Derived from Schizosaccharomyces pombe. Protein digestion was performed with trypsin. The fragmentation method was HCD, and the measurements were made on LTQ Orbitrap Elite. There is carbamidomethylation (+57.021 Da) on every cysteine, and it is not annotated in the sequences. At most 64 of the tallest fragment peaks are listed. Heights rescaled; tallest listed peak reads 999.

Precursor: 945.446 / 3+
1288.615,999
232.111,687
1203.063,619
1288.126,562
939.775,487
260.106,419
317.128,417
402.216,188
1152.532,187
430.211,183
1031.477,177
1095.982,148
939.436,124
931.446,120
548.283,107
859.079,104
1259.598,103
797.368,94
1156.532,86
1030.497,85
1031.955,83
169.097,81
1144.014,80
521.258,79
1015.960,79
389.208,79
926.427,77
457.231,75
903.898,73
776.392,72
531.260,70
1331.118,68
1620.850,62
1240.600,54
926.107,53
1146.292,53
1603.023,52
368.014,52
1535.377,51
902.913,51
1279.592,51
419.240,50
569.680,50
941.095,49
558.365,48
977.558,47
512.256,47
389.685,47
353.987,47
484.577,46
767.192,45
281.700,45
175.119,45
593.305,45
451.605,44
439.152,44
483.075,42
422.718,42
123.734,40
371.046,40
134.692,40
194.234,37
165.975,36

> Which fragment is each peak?
175.119: y1+; 232.111: a2+; 260.106: b2+; 317.128: b3+; 402.216: y3-NH3+; 419.240: y3+; 430.211: b4+; 457.231: y7++; 512.256: y8-H2O++; 521.258: y8++; 531.260: b5+; 548.283: y4+; 776.392: y6+; 859.079: y21+++; 902.913: y14++; 939.436: precursor-H2O+++; 939.775: precursor-NH3+++; 1031.477: y16++; 1095.982: y17++; 1144.014: b19++; 1152.532: y18++; 1156.532: y9+; 1203.063: y19++; 1259.598: y20++; 1279.592: y21-NH3++; 1288.126: y21++

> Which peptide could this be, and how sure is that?
CVGITIETRPDYCLDQHLDEMLR
Estimated probability: 0.99
Close rivals: nothing close